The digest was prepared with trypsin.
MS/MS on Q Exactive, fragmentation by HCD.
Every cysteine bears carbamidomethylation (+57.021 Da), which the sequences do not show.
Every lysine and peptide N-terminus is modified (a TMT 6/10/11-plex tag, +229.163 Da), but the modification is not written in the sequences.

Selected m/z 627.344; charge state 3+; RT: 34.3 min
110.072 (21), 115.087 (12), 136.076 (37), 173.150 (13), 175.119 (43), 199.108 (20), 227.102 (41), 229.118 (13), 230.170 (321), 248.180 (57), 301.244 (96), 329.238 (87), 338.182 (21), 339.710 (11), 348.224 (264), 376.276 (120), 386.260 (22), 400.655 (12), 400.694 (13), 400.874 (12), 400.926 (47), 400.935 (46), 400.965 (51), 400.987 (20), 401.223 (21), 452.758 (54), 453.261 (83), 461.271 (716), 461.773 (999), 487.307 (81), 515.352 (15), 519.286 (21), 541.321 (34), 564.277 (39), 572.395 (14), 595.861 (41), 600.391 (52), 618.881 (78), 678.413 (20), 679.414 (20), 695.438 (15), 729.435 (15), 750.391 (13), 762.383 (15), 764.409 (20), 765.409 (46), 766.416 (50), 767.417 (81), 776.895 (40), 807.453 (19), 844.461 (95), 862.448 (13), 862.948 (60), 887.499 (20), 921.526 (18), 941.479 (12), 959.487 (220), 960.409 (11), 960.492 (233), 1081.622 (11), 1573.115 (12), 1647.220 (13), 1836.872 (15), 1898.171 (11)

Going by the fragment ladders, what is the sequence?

The uncharged mass of the precursor at m/z 627.344 (3+) is 1879.010 Da.

From the C-terminus, the y series, with water plus one proton (19.018) as its origin:
y1 376.276: +357.258 = K(+229.16)
y3 695.438: +319.162 = maybe R + Y; order not shown
y5 921.526: +226.088 = maybe E + P; order not shown
From the last y ion up to MH+: 958.49 = an open gap

b series, read from the N-terminus, starting from a proton (1.007):
b1 329.238: +328.231 = V with the terminal +229.16
b2 386.260: +57.022 = G
b3 487.307: +101.047 = T
b4 600.391: +113.084 = L/I
b5 729.435: +129.044 = E
b6 844.461: +115.026 = D
b7 959.487: +115.026 = D

Sequence with mass gaps: VGTLEDD(226.088 Da)(319.162 Da)K. L = Leu or Ile.

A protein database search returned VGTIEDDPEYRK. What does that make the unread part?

PE accounts for the 226.088 gap (calc. 226.095).
YR accounts for the 319.162 gap (calc. 319.164).
Whole peptide: calculated 1879.009 Da, measured 1879.010.

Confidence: 99%
Interpreted peaks: 136.076 (immonium Y); 199.108 (int PE-CO); 227.102 (int PE); 230.170 (tag ion); 301.244 (a1); 329.238 (b1); 339.710 (y3-NH3^2); 348.224 (y3^2); 376.276 (y1); 386.260 (b2); 452.758 (y5-NH3^2); 461.271 (y5^2); 487.307 (b3); 515.352 (y2-NH3); 572.395 (a4); 600.391 (b4); 678.413 (y3-NH3); 695.438 (y3); 729.435 (b5); 807.453 (y4-NH3); 844.461 (b6); 921.526 (y5); 941.479 (b7-H2O); 959.487 (b7); 960.492 (b7+i)